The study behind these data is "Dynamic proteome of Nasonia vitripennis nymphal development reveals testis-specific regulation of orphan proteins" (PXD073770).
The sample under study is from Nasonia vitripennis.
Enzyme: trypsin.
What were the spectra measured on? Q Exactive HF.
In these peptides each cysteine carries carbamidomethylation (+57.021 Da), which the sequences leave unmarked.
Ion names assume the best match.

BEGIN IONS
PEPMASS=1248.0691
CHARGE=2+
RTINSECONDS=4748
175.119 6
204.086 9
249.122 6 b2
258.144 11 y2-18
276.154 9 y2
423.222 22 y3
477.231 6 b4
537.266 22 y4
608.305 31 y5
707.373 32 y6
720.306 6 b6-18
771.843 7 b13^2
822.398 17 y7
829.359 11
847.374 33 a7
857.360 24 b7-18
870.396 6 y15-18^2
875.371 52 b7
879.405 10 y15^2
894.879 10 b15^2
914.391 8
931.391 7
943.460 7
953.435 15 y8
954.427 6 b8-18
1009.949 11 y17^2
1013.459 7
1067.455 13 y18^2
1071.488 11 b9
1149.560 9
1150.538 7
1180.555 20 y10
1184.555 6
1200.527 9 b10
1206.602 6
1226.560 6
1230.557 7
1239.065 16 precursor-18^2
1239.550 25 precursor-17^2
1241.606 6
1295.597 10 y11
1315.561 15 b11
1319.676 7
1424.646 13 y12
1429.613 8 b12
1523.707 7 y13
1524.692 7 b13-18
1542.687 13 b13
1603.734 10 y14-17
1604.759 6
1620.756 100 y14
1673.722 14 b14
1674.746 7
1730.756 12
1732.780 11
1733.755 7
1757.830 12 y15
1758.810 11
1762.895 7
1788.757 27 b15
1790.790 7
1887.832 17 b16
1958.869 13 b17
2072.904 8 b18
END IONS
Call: FTIDCTHPVEDNIMDVANFEK (confidence 0.99)
Modified residues: only the fixed ones
Theoretical neutral mass: 2494.1145 Da
Error: +3.7 ppm
Source protein: Large ribosomal subunit protein eL22 (100115956, A0A7M7LL95)
Position in protein: 34-54
Observed mass: 2494.124 Da